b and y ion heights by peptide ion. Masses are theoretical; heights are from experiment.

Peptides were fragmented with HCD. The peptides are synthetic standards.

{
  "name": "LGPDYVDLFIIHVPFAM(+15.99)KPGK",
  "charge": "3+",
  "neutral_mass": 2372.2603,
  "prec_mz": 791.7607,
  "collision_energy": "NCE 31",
  "mz": [147.113, 171.113, 204.134, 268.166, 301.187, 383.193, 429.282, 446.241, 495.776, 546.256, 564.305, 576.317, 620.847, 645.324, 647.354, 677.389, 692.369, 741.903, 750.923, 760.351, 794.423, 807.465, 864.979, 873.435, 891.476, 914.513, 990.544, 996.045, 1020.504, 1053.558, 1102.085, 1127.603, 1130.595, 1133.588, 1240.687, 1246.672, 1353.771],
  "intensity": [6, 10, 4, 3, 35, 9, 7, 11, 2, 5, 6, 4, 3, 4, 6, 4, 7, 1, 8, 5, 4, 10, 24, 9, 100, 19, 16, 16, 8, 9, 3, 20, 5, 6, 9, 3, 3],
  "ion": ["y1", "b2", "y2", "b3", "y3", "b4", "y4", "y8²⁺", "y9²⁺", "b5", "y10²⁺", "y5", "y11²⁺", "b6", "y6", "y12²⁺", "b12²⁺", "b13²⁺", "y13²⁺", "b7", "y7", "y14²⁺", "y15²⁺", "b8", "y8", "y16²⁺", "y9", "y17²⁺", "b9", "y18²⁺", "y19²⁺", "y10", "y20²⁺", "b10", "y11", "b11", "y12"]
}

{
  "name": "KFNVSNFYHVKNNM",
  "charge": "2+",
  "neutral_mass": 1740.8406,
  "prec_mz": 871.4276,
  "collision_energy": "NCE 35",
  "mz": [150.058, 264.101, 276.171, 378.144, 390.214, 489.282, 506.239, 569.277, 576.314, 605.308, 618.812, 682.859, 690.357, 739.881, 742.366, 807.380, 837.425, 905.430, 1000.489, 1137.548, 1166.541, 1253.573, 1352.642, 1466.685],
  "intensity": [8, 10, 30, 18, 20, 20, 100, 30, 8, 33, 8, 10, 5, 8, 47, 18, 18, 18, 43, 38, 8, 20, 8, 5],
  "ion": ["y1", "y2", "b2", "y3", "b3", "b4", "y4", "b9²⁺", "b5", "y5", "b10²⁺", "b11²⁺", "b6", "b12²⁺", "y6", "y13²⁺", "b7", "y7", "b8", "b9", "y9", "y10", "y11", "y12"]
}

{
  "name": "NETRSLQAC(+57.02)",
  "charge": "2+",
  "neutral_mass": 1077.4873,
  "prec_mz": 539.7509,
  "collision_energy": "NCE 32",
  "mz": [179.048, 244.093, 250.086, 415.212, 501.242, 588.274, 701.358, 734.361, 829.416, 835.409, 900.453],
  "intensity": [100, 10, 50, 4, 4, 5, 20, 8, 65, 30, 30],
  "ion": ["y1", "b2", "y2", "b7²⁺", "b4", "b5", "b6", "y6", "b7", "y7", "b8"]
}

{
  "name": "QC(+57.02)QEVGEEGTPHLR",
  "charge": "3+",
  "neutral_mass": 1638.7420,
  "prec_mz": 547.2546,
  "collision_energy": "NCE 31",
  "mz": [175.119, 213.135, 261.661, 288.203, 289.096, 312.185, 340.696, 405.217, 417.155, 425.262, 469.738, 498.249, 522.315, 546.198, 547.783, 612.304, 623.362, 645.266, 676.334, 680.384, 702.288, 756.349, 809.426, 938.469, 995.490, 1094.559],
  "intensity": [16, 2, 39, 9, 12, 2, 5, 10, 5, 10, 2, 31, 100, 11, 81, 6, 10, 8, 5, 48, 4, 2, 30, 6, 19, 2],
  "ion": ["y1", "y3²⁺", "y4²⁺", "y2", "b2", "y5²⁺", "y6²⁺", "y7²⁺", "b3", "y3", "y8²⁺", "y9²⁺", "y4", "b4", "y10²⁺", "y11²⁺", "y5", "b5", "y12²⁺", "y6", "b6", "y13²⁺", "y7", "y8", "y9", "y10"]
}